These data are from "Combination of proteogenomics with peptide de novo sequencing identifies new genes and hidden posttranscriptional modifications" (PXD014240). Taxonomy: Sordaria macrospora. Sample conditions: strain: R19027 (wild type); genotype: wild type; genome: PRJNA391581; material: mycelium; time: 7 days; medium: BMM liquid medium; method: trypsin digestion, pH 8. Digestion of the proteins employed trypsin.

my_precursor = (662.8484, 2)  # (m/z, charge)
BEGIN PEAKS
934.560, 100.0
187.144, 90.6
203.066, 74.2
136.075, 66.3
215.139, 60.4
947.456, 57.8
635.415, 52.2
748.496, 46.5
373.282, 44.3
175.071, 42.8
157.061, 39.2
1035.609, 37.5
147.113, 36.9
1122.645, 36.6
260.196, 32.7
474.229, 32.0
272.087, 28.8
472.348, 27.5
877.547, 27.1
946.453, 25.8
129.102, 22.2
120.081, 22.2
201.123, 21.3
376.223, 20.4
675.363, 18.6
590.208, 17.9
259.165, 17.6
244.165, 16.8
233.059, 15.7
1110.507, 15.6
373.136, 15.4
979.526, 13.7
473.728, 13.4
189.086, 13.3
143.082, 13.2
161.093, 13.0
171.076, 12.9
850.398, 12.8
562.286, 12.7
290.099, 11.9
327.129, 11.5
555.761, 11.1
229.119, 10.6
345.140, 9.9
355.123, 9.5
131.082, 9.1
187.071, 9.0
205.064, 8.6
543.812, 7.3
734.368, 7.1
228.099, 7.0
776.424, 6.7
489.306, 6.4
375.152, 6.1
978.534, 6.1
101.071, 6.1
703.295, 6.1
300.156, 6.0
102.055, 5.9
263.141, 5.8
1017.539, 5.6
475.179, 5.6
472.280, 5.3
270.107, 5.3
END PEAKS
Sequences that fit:
#1 SDSTGEIYVLLK (0.90)
Theoretical neutral mass: 1323.6922 Da
Matched intensity: 55%
Backbone bonds with an ion: 10 of 11
Protein: Pyrroloquinoline quinone-dependent pyranose dehydrogenase beta-propeller domain-containing protein (SMACR_09305, A0A8S8ZWW0)
Specificity: one end was not made by the enzyme
Residues whose order the peaks leave open: S1-D2
Annotated peaks: y8 = 934.560, b2 = 203.066, imm Y = 136.075, y5 = 635.415, y6 = 748.496, y3 = 373.282, a2 = 175.071, y9 = 1035.609, y1 = 147.113, y10 = 1122.645, y2 = 260.196, b3-H2O = 272.087, y4 = 472.348, y7 = 877.547, y1-H2O = 129.102, internal-IYV = 376.223, b4-H2O = 373.136, internal-ST = 189.086, internal-ST-CO = 161.093, internal-ST-H2O = 171.076, b3 = 290.099, internal-GE = 187.071, internal-IYVL = 489.306, internal-STGE = 375.152, internal-GEI = 300.156, imm E = 102.055, internal-YV = 263.141